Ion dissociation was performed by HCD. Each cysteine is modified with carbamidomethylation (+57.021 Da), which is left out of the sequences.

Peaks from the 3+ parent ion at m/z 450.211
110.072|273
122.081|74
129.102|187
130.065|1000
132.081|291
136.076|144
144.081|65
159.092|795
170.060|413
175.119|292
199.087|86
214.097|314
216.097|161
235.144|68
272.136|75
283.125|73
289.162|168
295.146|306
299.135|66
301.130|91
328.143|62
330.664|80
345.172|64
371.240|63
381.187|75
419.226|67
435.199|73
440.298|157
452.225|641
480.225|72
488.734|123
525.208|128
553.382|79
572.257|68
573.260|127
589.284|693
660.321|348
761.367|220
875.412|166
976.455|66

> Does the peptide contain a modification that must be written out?
None to report.

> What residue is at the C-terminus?
Arginine [R].

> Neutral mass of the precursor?
First m/z − 1.00728, then × 3: 1347.611 Da.

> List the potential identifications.
WWTNTAHYNR (0.99)

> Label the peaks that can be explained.
m/z 110.072: imm(H)
m/z 136.076: imm(Y)
m/z 159.092: imm(W)
m/z 175.119: y1
m/z 216.097: int. TN
m/z 272.136: y2-17
m/z 289.162: y2
m/z 295.146: y4^2
m/z 301.130: int. HY
m/z 330.664: y5^2
m/z 345.172: a2
m/z 381.187: y6^2
m/z 435.199: y3-17
m/z 452.225: y3
m/z 480.225: y8-17^2
m/z 488.734: y8^2
m/z 572.257: y4-17
m/z 573.260: y9-17^2
m/z 589.284: y4
m/z 660.321: y5
m/z 761.367: y6
m/z 875.412: y7
m/z 976.455: y8

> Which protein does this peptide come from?
Pre-mRNA-processing-splicing factor 8 (PRPF8, Q6P2Q9), residues 749 to 758.

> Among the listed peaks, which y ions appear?
y1, y2, y3, y4, y5, y6, y7 and y8.

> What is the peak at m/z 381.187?
The ion y6^2 accounts for m/z 381.187: the last 6 residues (TAHYNR), charge 2+.